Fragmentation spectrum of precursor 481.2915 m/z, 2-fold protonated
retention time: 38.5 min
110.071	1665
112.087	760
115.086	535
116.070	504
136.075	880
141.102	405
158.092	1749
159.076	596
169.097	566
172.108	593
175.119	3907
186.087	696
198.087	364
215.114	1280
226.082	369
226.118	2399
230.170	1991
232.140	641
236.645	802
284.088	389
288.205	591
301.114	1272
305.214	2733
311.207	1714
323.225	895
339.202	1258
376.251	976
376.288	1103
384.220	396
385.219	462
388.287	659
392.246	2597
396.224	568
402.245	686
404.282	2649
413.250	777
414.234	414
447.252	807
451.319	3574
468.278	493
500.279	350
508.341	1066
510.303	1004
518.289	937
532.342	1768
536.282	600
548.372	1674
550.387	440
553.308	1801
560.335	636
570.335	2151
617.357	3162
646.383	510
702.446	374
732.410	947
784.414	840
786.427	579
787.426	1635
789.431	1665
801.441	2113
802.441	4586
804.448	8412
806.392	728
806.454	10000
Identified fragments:
175.119	y(1)
232.140	y(2)
402.245	y(4)
570.335	y(6)
392.246	b(1)
560.335	b(3)
617.357	b(4)
158.092	y(1)-NH3
215.114	y(2)-NH3
385.219	y(4)-NH3
553.308	y(6)-NH3
532.342	a(3)
226.118	int PAG
339.202	int PAGL
396.224	int PAGLG
112.087	R-NH3 immonium
305.214	whole tag
Candidate: (tmtpro)-SPAGLGR
Estimated confidence: probable, 95%
Formula: C35[13C]7H73N11[15N]2O12 | Error: +0.8 ppm | Explained intensity: 30% | Cleavages seen: 5 of 6 | Measured neutral mass: 960.568 Da

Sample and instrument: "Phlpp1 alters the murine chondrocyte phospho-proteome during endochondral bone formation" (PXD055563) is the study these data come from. The sample was sourced from Mus musculus. Sample conditions: material: chondrocytes; extract: total protein (unenriched); fraction: 02. The protease here was trypsin. Tandem mass spectra were obtained on Orbitrap Fusion Lumos.